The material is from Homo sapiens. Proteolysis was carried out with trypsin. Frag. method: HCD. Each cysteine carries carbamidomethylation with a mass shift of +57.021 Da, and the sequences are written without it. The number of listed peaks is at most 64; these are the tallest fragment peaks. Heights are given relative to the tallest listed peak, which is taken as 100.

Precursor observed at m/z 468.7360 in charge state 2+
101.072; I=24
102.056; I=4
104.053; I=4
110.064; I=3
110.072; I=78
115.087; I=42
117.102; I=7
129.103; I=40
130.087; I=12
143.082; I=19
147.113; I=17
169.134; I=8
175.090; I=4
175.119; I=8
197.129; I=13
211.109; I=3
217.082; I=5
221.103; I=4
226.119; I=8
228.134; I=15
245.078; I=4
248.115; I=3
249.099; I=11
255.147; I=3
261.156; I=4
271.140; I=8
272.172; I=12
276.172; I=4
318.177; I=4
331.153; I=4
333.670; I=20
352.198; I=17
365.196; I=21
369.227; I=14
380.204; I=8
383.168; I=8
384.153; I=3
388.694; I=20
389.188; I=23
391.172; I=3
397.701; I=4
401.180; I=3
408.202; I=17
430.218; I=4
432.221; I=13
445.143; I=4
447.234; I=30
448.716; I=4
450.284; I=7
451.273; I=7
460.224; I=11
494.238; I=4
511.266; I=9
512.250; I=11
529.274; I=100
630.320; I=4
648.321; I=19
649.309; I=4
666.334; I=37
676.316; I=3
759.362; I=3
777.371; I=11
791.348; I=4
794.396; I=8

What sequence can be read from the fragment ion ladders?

The 2+ precursor at m/z 468.7360 corresponds to a neutral mass of 935.457 Da.

The y series goes from the C-terminus, and its starting value is water plus a proton (19.018):
y1 147.113: +128.095 = K
y2 261.156: +114.043 = N
y3 318.177: +57.021 = G
y4 432.221: +114.044 = N
y5 529.274: +97.053 = P
y6 666.334: +137.060 = H
y7 794.396: +128.062 = Q
How far from the last y ion to MH+? 142.07 = perhaps A + A

b-ion series, N-terminus onward, starting at 1.007 (a proton):
b? 143.082: +142.075 = perhaps A + A
b? 271.140: +128.058 = Q
b? 408.202: +137.062 = H
b? 676.316: +268.114 = maybe H + M; order not shown
Last b ion to whole peptide (MH+, less water): 242.14 = maybe E + L/I, or K + N; order not shown

That gives (142.075 Da)QHPNGNK; these steps do not settle the rest.

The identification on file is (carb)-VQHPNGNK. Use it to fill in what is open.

142.075: (carb)-V, 142.074 by calculation
Whole peptide: calculated 935.457 Da, measured 935.457.

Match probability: 99%
Ion assignments: y1 at 147.11 | y2 at 261.16 | y3 at 318.18 | y4 at 432.22 | y5 at 529.27 | y6 at 666.33 | y6++ at 333.67 | y7 at 794.40 | y7++ at 397.70 | b1 at 143.08 | b2 at 271.14 | b3 at 408.20 | b6 at 676.32 | y1-H2O at 129.10 | y1-NH3 at 130.09 | y5-NH3 at 512.25 | y6-NH3 at 649.31 | y7-NH3 at 777.37 | y7-NH3++ at 389.19 | b3-NH3 at 391.17 | a1 at 115.09 | a3 at 380.20 | a6 at 648.32 | prec-NH3++ at 460.22 | internal PNGN at 383.17 | imm Q at 101.07 | imm H at 110.07